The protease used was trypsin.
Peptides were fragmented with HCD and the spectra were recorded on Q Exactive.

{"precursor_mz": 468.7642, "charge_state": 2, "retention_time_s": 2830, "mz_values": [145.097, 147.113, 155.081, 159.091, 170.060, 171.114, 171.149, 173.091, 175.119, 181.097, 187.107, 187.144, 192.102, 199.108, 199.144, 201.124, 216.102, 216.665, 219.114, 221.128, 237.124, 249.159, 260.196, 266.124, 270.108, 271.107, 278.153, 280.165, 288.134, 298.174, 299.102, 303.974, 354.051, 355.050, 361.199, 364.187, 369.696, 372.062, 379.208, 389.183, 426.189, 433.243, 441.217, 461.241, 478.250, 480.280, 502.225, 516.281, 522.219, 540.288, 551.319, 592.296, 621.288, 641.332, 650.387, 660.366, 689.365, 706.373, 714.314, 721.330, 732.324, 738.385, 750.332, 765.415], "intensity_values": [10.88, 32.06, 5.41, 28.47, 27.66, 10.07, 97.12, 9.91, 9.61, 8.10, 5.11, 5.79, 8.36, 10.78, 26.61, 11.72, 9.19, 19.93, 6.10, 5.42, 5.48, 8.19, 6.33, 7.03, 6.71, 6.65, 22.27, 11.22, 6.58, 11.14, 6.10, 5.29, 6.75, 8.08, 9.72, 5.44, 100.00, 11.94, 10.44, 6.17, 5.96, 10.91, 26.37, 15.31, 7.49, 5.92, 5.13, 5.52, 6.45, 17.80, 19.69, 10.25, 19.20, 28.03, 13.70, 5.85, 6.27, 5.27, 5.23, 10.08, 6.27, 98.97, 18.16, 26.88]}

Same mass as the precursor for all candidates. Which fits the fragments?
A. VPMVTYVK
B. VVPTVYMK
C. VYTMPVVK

Which one? B, VVPTVYMK. Compare the matched b and y ions: 1 for A, 8 for B and 2 for C.

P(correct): 0.99
Peak labels: 147.11 y1, 171.11 int PT-CO, 171.15 a2, 181.10 int PT-H2O, 199.11 int PT, 199.14 b2, 201.12 int TV, 278.15 y2, 280.17 int VPT-H2O, 298.17 int VPT, 364.19 int TVY, 369.70 y6^2, 441.22 y3, 461.24 int PTVY, 540.29 y4, 641.33 y5, 738.39 y6